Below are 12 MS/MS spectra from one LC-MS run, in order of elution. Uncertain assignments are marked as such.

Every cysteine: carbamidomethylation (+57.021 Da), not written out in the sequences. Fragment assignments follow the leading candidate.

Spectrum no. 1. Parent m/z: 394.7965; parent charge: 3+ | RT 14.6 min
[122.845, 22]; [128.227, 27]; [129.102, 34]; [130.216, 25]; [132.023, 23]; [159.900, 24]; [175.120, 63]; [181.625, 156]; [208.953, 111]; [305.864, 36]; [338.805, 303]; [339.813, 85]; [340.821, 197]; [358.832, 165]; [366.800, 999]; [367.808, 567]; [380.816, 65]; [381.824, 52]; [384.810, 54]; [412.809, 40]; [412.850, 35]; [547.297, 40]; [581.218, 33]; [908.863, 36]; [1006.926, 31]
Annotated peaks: no assignments
Potential peptides: not identified

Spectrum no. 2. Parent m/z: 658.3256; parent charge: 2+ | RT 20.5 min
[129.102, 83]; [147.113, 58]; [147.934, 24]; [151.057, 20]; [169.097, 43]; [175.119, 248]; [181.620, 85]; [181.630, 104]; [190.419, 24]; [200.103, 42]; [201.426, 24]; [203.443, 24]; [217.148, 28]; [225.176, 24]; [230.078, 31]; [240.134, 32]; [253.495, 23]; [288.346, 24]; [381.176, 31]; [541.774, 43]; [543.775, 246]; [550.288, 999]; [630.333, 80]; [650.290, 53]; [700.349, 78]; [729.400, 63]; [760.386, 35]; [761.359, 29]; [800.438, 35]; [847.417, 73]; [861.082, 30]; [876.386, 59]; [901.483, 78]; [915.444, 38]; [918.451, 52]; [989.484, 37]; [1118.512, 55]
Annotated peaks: 175.119 -> y1; 630.333 -> y5; 901.483 -> y8; 729.400 -> y6; 800.438 -> y7; 230.078 -> b2
Potential peptides:
1) DNGQTAVNNQVR	probable, 90%
PTMs: none
Chemical formula: C51H86N20O21
Matched intensity: 17%
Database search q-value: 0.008

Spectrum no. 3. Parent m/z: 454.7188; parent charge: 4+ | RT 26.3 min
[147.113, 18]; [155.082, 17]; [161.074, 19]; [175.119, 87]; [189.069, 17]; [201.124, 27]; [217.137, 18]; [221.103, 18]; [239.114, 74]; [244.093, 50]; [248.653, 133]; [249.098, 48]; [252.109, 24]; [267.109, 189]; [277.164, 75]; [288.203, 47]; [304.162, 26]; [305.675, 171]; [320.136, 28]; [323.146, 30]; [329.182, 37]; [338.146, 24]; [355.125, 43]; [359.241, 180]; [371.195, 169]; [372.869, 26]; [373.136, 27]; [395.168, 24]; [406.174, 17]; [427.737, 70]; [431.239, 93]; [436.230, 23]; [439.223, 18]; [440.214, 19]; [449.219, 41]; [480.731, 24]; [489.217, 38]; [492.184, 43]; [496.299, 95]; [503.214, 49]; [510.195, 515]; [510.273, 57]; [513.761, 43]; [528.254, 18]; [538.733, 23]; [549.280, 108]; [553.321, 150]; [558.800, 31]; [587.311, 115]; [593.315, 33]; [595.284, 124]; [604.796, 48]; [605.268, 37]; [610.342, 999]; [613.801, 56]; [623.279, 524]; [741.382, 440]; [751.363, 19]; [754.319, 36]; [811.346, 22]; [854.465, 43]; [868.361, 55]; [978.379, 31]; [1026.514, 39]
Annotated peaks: no assignments
Potential peptides: not identified
A peptide near this m/z would explain some peaks: HEAGDIMGGHAIR [z=3] - 175.119 -> y1; 267.109 -> b2; 288.203 -> y2; 338.146 -> b3; 359.241 -> y3; 395.168 -> b4; 496.299 -> y4; 510.195 -> b5; 553.321 -> y5; 610.342 -> y6; 623.279 -> b6; 741.382 -> y7; 754.319 -> b7; 811.346 -> b8; 854.465 -> y8; 868.361 -> b9; 1026.514 -> y10

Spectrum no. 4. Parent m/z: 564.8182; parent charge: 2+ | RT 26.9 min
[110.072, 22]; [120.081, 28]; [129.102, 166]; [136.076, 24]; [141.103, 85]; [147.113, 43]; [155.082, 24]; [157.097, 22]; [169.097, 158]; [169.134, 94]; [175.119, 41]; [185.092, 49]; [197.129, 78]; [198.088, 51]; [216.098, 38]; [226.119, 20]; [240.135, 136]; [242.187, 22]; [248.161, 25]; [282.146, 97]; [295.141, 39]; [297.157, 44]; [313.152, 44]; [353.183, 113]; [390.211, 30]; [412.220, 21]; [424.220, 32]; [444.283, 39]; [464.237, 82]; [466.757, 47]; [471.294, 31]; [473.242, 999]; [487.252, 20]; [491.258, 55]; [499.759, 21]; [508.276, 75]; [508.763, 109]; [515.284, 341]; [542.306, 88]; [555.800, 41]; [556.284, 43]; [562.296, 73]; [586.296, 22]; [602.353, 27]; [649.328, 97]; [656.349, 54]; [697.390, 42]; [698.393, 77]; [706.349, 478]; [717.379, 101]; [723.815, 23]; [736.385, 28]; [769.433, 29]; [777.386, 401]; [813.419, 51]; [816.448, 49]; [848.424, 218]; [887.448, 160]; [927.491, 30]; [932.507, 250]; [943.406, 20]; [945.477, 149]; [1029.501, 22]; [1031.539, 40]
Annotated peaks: 515.284 -> y10^2; 932.507 -> y9; 129.102 -> y1-H2O; 169.134 -> a2; 197.129 -> b2; 466.757 -> y9^2; 147.113 -> y1; 736.385 -> y7
Potential peptides:
1) VPPVVNTSTSK	uncertain, 55%
2) something unlisted	uncertain, 45%

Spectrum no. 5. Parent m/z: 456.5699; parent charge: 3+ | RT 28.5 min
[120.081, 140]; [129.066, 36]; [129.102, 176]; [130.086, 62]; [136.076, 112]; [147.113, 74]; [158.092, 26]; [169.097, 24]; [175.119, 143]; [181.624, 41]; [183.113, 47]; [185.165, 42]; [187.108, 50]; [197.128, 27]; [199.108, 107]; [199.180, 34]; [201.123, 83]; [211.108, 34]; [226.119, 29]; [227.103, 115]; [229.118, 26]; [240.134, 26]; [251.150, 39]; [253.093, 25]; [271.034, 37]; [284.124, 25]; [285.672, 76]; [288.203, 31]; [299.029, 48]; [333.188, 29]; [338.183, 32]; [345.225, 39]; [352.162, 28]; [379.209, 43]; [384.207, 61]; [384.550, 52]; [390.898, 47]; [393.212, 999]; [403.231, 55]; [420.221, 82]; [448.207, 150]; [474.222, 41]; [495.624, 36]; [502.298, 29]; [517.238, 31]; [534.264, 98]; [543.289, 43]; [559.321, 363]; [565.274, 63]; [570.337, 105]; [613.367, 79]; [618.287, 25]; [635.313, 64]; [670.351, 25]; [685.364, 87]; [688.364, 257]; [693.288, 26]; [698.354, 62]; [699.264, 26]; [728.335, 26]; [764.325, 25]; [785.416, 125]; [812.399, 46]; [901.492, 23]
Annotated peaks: 175.119 -> y1; 120.081 -> b2-H2O^2; 534.264 -> y5; 420.221 -> y4; 635.313 -> y6; 517.238 -> y5-NH3; 333.188 -> y3; 158.092 -> y1-NH3; 240.134 -> b2-NH3; 618.287 -> y6-NH3
Potential peptides:
1) QKLDFTTNSTGR	probable, 90%
PTMs: none
Chemical formula: C57H94N18O21
Matched intensity: 13%
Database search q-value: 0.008
Further peaks fit a co-eluting peptide: GAPEGVIDR [z=2] - 129.066 -> b2; 226.119 -> b3; 403.231 -> y3; 502.298 -> y4; 559.321 -> y5; 688.364 -> y6; 785.416 -> y7

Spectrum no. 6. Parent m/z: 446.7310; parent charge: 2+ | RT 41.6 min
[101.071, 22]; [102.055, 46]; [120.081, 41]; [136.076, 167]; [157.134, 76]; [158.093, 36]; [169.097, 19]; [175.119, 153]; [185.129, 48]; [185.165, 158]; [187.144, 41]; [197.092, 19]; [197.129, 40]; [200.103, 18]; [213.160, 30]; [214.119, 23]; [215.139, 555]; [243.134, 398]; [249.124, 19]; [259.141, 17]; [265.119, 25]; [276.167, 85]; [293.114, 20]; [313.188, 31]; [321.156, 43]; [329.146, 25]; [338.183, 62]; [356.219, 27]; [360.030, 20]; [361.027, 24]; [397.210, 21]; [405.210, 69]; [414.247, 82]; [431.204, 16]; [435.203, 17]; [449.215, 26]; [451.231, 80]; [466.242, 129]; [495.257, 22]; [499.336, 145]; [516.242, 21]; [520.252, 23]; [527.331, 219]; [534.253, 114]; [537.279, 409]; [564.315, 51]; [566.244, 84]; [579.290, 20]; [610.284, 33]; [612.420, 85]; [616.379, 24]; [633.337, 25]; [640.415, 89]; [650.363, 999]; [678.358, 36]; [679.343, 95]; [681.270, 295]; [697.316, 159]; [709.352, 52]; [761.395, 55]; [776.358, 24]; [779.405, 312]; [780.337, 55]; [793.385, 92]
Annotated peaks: 175.119 -> y1; 679.343 -> y6; 793.385 -> y7; 564.315 -> y5; 158.093 -> y1-NH3; 329.146 -> b3; 776.358 -> y7-NH3; 214.119 -> b2; 197.092 -> b2-NH3
Potential peptides:
1) VNDSKSSR	uncertain, 50%
2) something unlisted	uncertain, 50%
Further peaks fit a co-eluting peptide: RISGLIYEETR [z=3] - 276.167 -> y2; 405.210 -> y3; 414.247 -> b4; 527.331 -> b5; 534.253 -> y4; 640.415 -> b6; 697.316 -> y5

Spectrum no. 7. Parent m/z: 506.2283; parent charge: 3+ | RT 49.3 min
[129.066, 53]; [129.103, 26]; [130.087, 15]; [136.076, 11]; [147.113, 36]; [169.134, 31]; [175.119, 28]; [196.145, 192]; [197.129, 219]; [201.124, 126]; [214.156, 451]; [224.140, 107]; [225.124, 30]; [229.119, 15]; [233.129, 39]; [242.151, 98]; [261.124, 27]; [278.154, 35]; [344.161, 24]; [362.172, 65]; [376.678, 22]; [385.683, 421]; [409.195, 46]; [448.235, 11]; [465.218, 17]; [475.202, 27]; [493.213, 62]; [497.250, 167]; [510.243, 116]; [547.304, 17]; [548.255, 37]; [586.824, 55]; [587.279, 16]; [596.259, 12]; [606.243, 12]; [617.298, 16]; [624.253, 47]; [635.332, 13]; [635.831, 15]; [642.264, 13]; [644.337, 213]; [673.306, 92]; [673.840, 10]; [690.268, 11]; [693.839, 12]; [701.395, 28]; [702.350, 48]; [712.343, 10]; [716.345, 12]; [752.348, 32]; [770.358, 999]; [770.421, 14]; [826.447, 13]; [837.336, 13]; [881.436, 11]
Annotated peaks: no assignments
Potential peptides: no peptide assigned

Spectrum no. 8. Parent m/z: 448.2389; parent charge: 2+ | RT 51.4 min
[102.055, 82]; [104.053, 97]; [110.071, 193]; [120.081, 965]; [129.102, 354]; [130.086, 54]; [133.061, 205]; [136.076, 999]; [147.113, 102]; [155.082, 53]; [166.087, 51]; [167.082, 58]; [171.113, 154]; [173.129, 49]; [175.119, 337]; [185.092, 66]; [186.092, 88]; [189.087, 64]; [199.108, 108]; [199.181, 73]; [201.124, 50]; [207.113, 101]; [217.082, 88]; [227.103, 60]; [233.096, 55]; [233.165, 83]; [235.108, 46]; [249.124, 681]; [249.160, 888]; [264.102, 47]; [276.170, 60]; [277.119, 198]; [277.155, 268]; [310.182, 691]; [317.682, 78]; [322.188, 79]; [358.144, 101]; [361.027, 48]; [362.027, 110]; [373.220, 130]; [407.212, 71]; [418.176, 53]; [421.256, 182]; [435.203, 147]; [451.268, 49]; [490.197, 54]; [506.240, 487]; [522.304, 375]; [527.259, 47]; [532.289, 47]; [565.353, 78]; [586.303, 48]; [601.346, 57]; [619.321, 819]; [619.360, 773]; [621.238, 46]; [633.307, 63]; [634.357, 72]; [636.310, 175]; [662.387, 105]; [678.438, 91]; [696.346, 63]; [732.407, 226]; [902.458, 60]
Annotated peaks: 136.076 -> immonium Y; 249.160 -> a2; 619.321 -> y5; 506.240 -> y4; 175.119 -> y1; 277.155 -> b2; 732.407 -> y6; 435.203 -> y3; 104.053 -> immonium M; 102.055 -> immonium E; 418.176 -> y3-NH3
Potential peptides:
1) YLLAMER	probable, 90%
PTMs: none
Chemical formula: C40H66N10O11S
Matched intensity: 36%
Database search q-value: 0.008

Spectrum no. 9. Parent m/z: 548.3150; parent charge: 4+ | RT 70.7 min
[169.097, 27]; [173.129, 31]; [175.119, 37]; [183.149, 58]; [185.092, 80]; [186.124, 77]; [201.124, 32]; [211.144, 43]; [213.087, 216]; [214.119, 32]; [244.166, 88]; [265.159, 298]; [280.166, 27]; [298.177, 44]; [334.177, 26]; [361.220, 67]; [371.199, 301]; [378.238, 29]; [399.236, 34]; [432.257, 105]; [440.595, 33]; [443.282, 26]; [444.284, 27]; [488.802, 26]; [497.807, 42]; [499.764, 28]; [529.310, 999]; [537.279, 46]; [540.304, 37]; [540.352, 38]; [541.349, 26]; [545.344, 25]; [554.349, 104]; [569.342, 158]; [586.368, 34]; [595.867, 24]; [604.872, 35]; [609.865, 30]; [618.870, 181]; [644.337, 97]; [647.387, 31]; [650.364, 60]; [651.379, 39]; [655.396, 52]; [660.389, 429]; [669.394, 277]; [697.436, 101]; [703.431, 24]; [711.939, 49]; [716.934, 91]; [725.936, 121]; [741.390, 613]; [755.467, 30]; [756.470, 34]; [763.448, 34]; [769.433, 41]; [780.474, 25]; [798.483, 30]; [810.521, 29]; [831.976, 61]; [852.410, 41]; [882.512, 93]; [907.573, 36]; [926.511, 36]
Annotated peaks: no assignments
Potential peptides: no confident match
A peptide near this m/z would explain some peaks: RLEGLKPLSLETLPDPAVSR [z=4] - 175.119 -> y1; 361.220 -> y3; 399.236 -> b3; 432.257 -> y4; 529.310 -> y5; 569.342 -> b5; 644.337 -> y6; 697.436 -> b6; 741.390 -> y7; 907.573 -> b8

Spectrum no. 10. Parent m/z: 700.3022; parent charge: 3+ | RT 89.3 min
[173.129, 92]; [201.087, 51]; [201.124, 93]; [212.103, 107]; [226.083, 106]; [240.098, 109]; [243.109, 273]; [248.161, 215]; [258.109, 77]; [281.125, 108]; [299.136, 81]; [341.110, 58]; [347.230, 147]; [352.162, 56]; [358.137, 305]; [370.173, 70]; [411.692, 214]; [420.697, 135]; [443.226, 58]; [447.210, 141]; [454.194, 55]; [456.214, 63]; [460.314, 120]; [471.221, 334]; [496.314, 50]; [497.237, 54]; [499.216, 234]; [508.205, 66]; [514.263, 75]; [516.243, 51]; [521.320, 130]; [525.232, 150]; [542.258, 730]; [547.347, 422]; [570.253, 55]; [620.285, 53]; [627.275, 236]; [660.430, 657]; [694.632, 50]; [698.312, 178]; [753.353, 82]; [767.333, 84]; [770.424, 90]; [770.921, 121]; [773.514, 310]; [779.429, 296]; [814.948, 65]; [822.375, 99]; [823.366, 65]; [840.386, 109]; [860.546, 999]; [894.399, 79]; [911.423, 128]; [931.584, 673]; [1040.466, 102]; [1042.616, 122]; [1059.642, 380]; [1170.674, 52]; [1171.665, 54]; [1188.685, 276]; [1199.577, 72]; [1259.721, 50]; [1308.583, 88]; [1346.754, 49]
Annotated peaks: no assignments
Potential peptides: unknown

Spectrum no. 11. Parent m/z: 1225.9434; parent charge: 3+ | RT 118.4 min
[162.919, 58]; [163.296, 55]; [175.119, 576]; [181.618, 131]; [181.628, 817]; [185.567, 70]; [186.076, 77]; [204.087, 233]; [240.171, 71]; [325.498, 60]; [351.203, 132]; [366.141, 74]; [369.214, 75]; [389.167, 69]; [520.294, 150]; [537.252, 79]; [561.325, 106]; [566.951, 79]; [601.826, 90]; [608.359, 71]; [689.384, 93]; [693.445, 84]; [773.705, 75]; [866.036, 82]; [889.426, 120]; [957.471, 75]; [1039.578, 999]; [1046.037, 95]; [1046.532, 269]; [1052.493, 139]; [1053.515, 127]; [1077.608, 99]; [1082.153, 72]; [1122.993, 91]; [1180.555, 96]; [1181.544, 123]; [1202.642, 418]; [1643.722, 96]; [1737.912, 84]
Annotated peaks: no assignments
Potential peptides: no confident match

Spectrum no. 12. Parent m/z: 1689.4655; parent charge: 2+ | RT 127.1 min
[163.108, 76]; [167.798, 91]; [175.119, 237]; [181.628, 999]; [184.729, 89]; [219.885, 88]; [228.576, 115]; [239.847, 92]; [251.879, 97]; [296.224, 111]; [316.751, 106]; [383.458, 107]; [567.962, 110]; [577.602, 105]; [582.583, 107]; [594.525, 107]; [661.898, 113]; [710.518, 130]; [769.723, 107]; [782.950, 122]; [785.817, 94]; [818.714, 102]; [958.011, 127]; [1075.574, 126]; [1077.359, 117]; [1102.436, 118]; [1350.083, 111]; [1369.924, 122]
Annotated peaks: no assignments
Potential peptides: no reliable match

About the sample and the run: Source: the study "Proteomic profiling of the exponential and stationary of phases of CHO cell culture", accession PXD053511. The sample derives from Cricetulus griseus. The sample: strain: CHO-K1GS (non-antibody producing); material: cell pellet; medium: CD FortiCHO with 4 mM L-glutamine; treatment: cycloheximide before harvest; dose: 100 µg/ml for 5 min; time: 96 h (exponential phase). The peptides result from digestion with trypsin. The mass spectrometer used was Orbitrap Eclipse, with HCD as the fragmentation method.